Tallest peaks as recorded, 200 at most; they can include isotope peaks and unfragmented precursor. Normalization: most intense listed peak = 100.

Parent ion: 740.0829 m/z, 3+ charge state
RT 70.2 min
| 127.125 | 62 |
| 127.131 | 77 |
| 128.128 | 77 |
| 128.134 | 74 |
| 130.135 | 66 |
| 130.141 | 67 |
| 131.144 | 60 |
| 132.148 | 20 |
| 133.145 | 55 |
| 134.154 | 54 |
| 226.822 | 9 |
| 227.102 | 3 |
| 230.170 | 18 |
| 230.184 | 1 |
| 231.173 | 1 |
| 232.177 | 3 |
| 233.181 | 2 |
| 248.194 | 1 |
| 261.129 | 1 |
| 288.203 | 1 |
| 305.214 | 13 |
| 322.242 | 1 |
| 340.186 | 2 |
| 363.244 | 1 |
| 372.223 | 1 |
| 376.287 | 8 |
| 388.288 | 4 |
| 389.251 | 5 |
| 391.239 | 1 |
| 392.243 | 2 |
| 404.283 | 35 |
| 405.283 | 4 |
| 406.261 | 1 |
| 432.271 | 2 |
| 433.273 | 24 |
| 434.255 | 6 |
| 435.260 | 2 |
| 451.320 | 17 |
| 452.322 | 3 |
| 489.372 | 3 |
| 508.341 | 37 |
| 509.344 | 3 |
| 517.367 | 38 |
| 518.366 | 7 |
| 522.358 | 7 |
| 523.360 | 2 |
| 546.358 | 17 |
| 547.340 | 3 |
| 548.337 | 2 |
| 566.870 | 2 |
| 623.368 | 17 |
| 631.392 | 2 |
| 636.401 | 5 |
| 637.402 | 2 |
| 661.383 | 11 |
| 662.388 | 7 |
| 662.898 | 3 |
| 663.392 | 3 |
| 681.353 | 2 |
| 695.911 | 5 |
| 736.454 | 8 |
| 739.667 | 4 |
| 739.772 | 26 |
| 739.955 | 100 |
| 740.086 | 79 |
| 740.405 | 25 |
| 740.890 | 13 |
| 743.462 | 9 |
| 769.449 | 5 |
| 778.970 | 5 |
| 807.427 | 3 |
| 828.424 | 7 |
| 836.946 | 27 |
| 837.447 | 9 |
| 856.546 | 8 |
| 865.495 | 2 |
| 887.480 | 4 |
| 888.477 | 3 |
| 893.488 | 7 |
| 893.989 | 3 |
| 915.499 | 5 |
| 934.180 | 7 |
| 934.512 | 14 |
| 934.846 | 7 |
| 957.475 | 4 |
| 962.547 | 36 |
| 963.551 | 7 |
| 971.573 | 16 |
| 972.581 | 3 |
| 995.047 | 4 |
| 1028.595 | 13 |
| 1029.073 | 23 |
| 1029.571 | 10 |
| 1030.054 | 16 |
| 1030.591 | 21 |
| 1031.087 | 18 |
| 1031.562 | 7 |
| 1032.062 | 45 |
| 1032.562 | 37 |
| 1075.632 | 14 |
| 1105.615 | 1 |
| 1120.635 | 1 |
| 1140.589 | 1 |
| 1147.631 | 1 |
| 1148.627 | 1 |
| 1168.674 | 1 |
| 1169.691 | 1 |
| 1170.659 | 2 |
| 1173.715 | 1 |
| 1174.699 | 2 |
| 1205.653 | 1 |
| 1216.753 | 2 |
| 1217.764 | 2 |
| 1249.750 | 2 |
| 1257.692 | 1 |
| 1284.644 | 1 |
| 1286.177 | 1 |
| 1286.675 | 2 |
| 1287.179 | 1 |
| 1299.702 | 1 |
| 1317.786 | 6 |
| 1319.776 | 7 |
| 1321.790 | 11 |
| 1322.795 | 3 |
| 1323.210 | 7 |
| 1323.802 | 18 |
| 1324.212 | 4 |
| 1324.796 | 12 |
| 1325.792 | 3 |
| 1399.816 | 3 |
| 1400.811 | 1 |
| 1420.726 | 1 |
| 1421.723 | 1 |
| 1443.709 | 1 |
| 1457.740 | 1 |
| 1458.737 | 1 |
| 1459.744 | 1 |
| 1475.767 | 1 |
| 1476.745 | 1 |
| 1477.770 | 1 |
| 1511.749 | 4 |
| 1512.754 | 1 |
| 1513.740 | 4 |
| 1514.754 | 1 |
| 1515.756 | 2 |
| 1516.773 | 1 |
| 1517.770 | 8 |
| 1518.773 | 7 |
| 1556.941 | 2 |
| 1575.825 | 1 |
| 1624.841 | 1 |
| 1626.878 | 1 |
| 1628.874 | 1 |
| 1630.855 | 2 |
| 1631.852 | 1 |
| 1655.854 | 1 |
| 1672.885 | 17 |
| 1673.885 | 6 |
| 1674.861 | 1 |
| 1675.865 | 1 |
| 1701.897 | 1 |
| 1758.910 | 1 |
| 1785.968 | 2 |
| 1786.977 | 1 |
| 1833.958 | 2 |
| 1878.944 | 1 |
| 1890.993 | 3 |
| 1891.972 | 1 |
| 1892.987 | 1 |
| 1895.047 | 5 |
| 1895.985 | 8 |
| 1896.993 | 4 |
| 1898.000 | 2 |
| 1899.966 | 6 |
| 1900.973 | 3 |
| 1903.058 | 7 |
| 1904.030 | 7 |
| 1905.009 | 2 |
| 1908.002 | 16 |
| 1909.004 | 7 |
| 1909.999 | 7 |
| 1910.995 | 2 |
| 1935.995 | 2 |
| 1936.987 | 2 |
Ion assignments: y2 +LR (288.203); y3 +T (389.251); y5 +YE (681.353); y6 +F (828.424); y7 +E (957.475); y10 +GK(+304.21)E (1575.825); y11 +P (1672.885); y11++ (836.946); y12 +I (1785.968); y12++ (893.488); b1 +(+304.21)-Q (433.273); b2 +I (546.358); b5++ +PGK(+304.21) (566.870); b6++ +E (631.392); b7++ +E (695.911); b8++ +F (769.449); b10++ +YE (915.499); y3-NH3 (372.223); y11-NH3 (1655.854); prec+++ (740.086); cleaved tag (305.214); reporter ion (127.125); reporter ion (127.131); reporter ion (128.128); reporter ion (128.134); reporter ion (130.135); reporter ion (130.141); reporter ion (131.144); reporter ion (132.148); reporter ion (133.145); reporter ion (134.154); y11++ isotope (837.447); y12++ isotope (893.989); y11 isotope (1673.885); y12 isotope (1786.977)
Suggested sequence: (+304.21)-QIPGK(+304.21)EEFYETLR
Assignment confidence: 0.99
PTMs: a TMTpro tag on the N-terminus and a TMTpro tag on K5
Precursor mass error: -1.0 ppm
Precursor neutral mass: 2217.227 Da
Residues whose order the peaks leave open: G4-K5, Y9-E10, L12-R13

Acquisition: Digestion was done with trypsin. The mass spectrometer used for acquisition was Orbitrap Fusion Lumos.